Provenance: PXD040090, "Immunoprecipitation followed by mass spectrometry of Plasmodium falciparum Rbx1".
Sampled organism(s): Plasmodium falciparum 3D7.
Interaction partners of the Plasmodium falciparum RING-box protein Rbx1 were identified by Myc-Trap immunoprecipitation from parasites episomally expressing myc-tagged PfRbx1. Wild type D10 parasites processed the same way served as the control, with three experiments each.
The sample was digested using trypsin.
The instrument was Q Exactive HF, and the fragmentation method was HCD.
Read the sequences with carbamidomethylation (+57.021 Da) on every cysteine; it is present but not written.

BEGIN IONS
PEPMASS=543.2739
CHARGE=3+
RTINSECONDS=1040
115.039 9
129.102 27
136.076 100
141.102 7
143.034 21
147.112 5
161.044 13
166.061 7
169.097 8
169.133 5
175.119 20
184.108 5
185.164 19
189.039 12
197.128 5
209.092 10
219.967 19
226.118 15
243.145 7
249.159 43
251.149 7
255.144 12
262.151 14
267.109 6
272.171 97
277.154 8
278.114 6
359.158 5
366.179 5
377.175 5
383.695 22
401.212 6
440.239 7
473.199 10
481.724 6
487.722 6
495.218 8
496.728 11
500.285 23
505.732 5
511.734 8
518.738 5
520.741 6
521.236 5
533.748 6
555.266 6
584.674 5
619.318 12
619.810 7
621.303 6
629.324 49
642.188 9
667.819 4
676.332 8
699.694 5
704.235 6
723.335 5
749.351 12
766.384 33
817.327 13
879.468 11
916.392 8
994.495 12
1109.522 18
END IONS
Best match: LYNKDDIHEVEPR (confident, 99%)
Calculated monoisotopic mass: 1626.8002 Da
Explained intensity: 64%
Bonds covered: 11 of 12
Organism: Plasmodium falciparum
Stretches of unproven order: L1-Y2
Peak labels:
  136.08 imm Y
  175.12 y1
  243.15 internal NK
  249.16 a2
  251.15 internal IH
  255.14 y2-NH3
  267.11 internal HE
  272.17 y2
  277.15 b2
  278.11 internal YN
  359.16 internal KDD
  366.18 internal DIH
  383.70 y6^2+
  401.21 y3
  440.24 y7^2+
  473.20 internal NKDD
  495.22 internal DIHE
  500.29 y4
  521.24 internal YNKD
  555.27 y9^2+
  619.32 y10^2+
  629.32 y5
  667.82 y11-NH3^2+
  676.33 y11^2+
  749.35 b6
  766.38 y6
  879.47 y7
  994.50 y8
  1109.52 y9